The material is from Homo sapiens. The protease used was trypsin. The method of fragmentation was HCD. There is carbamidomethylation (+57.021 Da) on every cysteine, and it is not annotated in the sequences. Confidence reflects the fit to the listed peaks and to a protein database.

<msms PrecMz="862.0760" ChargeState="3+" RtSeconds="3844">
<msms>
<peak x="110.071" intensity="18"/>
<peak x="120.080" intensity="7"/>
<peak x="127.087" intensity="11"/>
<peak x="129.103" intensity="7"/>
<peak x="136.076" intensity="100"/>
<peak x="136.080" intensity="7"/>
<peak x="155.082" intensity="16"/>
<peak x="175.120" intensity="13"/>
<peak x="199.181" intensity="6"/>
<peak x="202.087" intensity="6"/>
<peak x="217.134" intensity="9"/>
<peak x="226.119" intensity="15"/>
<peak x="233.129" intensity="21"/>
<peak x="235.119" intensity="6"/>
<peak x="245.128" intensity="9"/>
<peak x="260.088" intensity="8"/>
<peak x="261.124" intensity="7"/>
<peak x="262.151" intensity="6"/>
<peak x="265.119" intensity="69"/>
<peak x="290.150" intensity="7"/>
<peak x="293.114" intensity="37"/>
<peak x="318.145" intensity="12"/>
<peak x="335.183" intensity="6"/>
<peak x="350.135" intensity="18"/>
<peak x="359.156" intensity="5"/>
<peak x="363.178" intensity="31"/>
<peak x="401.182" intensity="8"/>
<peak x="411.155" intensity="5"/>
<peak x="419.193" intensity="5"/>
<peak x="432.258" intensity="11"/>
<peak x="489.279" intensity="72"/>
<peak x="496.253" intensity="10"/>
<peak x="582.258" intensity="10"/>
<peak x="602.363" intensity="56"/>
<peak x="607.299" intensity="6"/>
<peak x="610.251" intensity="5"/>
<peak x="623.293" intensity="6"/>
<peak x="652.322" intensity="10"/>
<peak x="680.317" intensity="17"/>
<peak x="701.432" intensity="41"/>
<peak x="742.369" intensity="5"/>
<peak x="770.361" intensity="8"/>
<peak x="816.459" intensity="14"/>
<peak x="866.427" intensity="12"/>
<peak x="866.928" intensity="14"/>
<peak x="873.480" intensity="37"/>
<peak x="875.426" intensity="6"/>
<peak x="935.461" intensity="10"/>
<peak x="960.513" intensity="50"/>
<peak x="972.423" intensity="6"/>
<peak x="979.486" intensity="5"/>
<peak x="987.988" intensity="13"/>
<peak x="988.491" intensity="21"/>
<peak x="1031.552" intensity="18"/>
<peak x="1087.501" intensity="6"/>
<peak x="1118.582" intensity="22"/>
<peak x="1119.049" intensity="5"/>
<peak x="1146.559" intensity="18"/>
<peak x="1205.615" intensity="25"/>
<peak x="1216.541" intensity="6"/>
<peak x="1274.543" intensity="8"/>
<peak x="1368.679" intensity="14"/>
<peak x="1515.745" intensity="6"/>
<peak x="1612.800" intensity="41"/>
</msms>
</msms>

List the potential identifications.
* YEGPYPQHPFYSSASGDVIGGLSR | 99%

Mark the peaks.
imm. Y: 136.076
y5: 489.279
a2: 265.119
y6: 602.363
y10: 960.513
y16: 1612.800
y7: 701.432
y9: 873.480
b2: 293.114
int. PQH: 363.178
y13: 1205.615
y12: 1118.582
int. PY-CO: 233.129
y19^2+ 13C: 988.491
y11: 1031.552
y22^2+: 1146.559
b3: 350.135
imm. H: 110.071
int. GP: 155.082
int. PQ: 226.119
y17-H2O^2+ 13C: 866.928
y14: 1368.679
y8: 816.459
y1: 175.120
y19^2+: 987.988
int. GPY: 318.145
y17-H2O^2+: 866.427
int. GP-CO: 127.087
y4: 432.258
a5: 582.258
y2-NH3: 245.128
int. PQHPFY: 770.361
int. SGD: 260.088
int. PY: 261.124
imm. F: 120.080
y17^2+: 875.426
b8: 972.423
y2: 262.151
int. PQHPF: 607.299
int. HP: 235.119
b10: 1216.541
int. PYPQH: 623.293
y15: 1515.745
int. SGDV: 359.156
b5: 610.251

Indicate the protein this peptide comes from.
Interphotoreceptor matrix proteoglycan 2 (IMPG2, Q9BZV3), residues 1173 to 1196.

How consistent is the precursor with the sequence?
Expected m/z 862.0749; deviation +1.2 ppm.